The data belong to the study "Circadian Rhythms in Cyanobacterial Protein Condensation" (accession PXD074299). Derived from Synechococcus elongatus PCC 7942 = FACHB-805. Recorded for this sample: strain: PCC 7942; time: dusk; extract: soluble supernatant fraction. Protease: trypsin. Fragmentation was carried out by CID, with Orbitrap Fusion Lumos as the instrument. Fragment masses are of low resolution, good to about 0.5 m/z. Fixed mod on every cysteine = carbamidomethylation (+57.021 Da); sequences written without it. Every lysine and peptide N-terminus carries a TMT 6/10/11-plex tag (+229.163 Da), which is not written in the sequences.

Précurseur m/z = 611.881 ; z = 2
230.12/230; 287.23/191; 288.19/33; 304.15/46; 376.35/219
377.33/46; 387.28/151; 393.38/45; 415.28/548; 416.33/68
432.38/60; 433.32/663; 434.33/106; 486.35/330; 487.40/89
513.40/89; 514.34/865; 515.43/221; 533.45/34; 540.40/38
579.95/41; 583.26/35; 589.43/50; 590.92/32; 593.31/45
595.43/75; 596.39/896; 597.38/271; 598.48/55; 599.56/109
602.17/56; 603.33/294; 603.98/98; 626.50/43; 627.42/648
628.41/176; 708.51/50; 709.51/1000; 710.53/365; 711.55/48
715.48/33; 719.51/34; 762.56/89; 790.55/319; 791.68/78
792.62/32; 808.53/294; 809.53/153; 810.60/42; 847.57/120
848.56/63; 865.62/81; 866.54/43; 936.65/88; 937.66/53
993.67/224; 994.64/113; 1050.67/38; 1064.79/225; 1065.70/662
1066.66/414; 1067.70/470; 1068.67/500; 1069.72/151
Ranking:
* GQVIYGK: high
Modified residues: only the fixed ones
Explained intensity: 62%
Bonds covered: 6 of 6
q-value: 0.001
Precursor neutral mass: 1221.747 Da
Annotation:
709.51,y4+
596.39,y3+
514.34,b3+
433.32,y2+
627.42,b4+
415.28,b2+
710.53,y4+ M+1
486.35,a3+
790.55,b5+
808.53,y5+
597.38,y3+ M+1
515.43,b3+ M+1
376.35,y1+
287.23,b1+
628.41,b4+ M+1
809.53,y5+ M+1
387.28,a2+
847.57,b6+
434.33,y2+ M+1
936.65,y6+
791.68,b5+ M+1
848.56,b6+ M+1
937.66,y6+ M+1
377.33,y1+ M+1